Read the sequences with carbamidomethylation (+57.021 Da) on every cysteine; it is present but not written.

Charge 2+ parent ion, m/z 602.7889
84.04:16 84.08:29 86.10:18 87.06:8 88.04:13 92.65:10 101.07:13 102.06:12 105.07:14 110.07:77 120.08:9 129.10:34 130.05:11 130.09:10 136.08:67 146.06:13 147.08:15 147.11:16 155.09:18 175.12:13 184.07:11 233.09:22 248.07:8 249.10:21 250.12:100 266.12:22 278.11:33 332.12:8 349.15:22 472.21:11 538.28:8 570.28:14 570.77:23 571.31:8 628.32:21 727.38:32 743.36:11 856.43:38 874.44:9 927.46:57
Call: NYAEVRPNGGQ - 0.99
PTMs: none
Theoretical neutral mass: 1203.5632 Da
Mass error: -0.0 ppm
Bonds covered: 6 of 10
Order not shown by the fragments: N1-Y2, P7-G10
Fragment assignments:
84.04 16 Imm-E-H2O
84.08 29 none
86.10 18 none
87.06 8 a1
88.04 13 none
92.65 10 none
101.07 13 Imm-Q
102.06 12 Imm-E
105.07 14 none
110.07 77 none
120.08 9 none
129.10 34 none
130.05 11 y1-NH3
130.09 10 none
136.08 67 Imm-Y
146.06 13 none
147.08 15 y1
147.11 16 none
155.09 18 none
175.12 13 none
184.07 11 none
233.09 22 none
248.07 8 none
249.10 21 none
250.12 100 a2
266.12 22 none
278.11 33 b2
332.12 8 b3-NH3
349.15 22 b3
472.21 11 y5
538.28 8 none
570.28 14 none
570.77 23 none
571.31 8 none
628.32 21 y6
727.38 32 y7
743.36 11 none
856.43 38 y8
874.44 9 none
927.46 57 y9

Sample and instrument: Sample origin: Sparus aurata. Sample conditions: material: skin mucus; treatment: hypoxia. For digestion, trypsin was used. Acquisition instrument: Q Exactive.